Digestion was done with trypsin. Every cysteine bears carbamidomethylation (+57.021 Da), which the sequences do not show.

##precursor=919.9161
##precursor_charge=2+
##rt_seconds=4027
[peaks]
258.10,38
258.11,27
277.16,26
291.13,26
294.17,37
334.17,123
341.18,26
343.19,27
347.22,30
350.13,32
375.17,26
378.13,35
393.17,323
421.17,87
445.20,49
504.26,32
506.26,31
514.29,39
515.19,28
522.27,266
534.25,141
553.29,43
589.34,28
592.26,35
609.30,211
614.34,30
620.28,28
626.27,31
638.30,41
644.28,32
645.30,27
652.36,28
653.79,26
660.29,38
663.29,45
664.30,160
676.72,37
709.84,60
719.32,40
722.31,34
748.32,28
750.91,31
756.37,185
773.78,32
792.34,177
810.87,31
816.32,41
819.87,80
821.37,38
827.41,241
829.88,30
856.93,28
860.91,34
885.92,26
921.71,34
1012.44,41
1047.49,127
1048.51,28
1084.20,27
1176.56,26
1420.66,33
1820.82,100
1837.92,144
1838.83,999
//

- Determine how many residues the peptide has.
  16 amino acid residues.

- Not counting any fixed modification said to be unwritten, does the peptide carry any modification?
  No.

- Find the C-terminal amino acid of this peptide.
  It is lysine (K).

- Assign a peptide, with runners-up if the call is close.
  1. AEGYIEEGYAFSPMFK 99%

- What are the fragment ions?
  258.11	b3
277.16	y2-NH3
350.13	internal EGY
421.17	b4
504.26	y4-H2O
506.26	a5
522.27	y4
534.25	b5
609.30	y5
644.28	y11-H2O 2+
663.29	b6
709.84	y12 2+
756.37	y6
792.34	b7
810.87	y14-H2O 2+
819.87	y14 2+
827.41	y7
1012.44	b9
1047.49	y9
1176.56	y10
1838.83	prec

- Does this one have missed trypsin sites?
  None were missed.

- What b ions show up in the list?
  b3, b4, b5, b6, b7 and b9.

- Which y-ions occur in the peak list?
  y4, y5, y6, y7, y9, y10, y12 and y14.